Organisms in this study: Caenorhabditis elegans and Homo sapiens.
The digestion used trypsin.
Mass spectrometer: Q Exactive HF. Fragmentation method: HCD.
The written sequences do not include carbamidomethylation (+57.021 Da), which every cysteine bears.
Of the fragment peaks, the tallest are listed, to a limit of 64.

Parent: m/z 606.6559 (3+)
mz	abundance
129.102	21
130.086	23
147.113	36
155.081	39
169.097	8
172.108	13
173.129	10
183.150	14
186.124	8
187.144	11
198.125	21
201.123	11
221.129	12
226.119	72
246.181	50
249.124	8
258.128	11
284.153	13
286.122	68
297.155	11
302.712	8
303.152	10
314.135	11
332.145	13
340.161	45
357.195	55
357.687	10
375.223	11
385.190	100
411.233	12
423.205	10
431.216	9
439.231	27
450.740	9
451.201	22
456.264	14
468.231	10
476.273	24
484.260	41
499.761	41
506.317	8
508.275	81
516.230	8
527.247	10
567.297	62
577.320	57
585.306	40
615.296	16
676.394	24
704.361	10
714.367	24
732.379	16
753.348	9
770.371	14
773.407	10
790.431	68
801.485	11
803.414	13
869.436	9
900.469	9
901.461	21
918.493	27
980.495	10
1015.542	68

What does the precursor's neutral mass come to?
From (m/z − 1.00728) × 3 we get 1816.946 Da.

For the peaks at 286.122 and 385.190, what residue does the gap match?
They sit 99.068 apart, and that matches valine (V) (residue mass 99.068).

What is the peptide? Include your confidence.
- PGMVVTFAPQNVTTEVK, near certain

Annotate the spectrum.
147.113 y1
246.181 y2
375.223 y3
476.273 y4
577.320 y5
676.394 y6
790.431 y7
918.493 y8
1015.542 y9
508.275 y9++
155.081 b2
286.122 b3
385.190 b4
484.260 b5
585.306 b6
732.379 b7
803.414 b8
900.469 b9
129.102 y1-H2O
130.086 y1-NH3
773.407 y7-NH3
901.461 y8-NH3
450.740 y8-H2O++
499.761 y9-NH3++
567.297 b6-H2O
714.367 b7-H2O
258.128 a3
357.195 a4
456.264 a5
169.097 internal AP
173.129 internal VT-CO
198.125 internal PQ-CO
201.123 internal VT
221.129 internal TF-CO
226.119 internal PQ
249.124 internal TF
297.155 internal APQ
314.135 internal TTE-H2O
332.145 internal TTE
340.161 internal PQN
431.216 internal VTTE
439.231 internal PQNV